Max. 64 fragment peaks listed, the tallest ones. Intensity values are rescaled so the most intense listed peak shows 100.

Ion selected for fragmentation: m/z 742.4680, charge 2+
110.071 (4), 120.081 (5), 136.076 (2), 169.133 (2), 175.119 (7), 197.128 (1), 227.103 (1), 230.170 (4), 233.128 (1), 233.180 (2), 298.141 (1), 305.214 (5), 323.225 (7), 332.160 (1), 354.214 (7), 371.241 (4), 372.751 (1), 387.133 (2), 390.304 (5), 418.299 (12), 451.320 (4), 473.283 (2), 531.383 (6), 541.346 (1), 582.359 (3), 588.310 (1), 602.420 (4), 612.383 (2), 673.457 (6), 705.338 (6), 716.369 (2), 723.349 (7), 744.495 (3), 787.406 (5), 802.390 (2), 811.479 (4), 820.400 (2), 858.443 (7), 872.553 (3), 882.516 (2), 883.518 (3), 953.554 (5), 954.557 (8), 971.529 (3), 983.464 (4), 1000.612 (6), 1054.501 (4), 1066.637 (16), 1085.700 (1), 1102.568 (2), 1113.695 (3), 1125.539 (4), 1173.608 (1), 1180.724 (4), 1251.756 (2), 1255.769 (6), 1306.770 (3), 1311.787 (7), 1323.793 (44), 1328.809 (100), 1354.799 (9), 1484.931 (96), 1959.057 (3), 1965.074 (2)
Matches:
1. [TMTpro]-LIAAAQAGLPVR | 0.99
Calculated mass: 1482.9207 Da
Error: +0.5 ppm
Intensity explained: 21%
Backbone bonds with an ion: 10 of 11
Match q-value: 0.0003
Stretches of unproven order: P10-V11
Labelled peaks:
- y1, 175.12
- whole tag, 305.21
- y3-NH3, 354.21
- y3, 371.24
- a1, 390.30
- b1, 418.30
- b2, 531.38
- y5, 541.35
- b3, 602.42
- y6, 612.38
- b4, 673.46
- b5, 744.50
- y8, 811.48
- b6, 872.55
- y9, 882.52
- y10, 953.55
- b8, 1000.61
- y11, 1066.64
- a9, 1085.70
- b9, 1113.70

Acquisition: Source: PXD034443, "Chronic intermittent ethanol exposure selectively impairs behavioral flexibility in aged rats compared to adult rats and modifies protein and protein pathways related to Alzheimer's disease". organism=Rattus norvegicus. Sample conditions: material: hippocampus; time: young adult (8 weeks old at start); tmt mix: ethanol gavage and water gavage rats; fraction: 18. Peptides were produced with trypsin as the protease. Run on Q Exactive HF.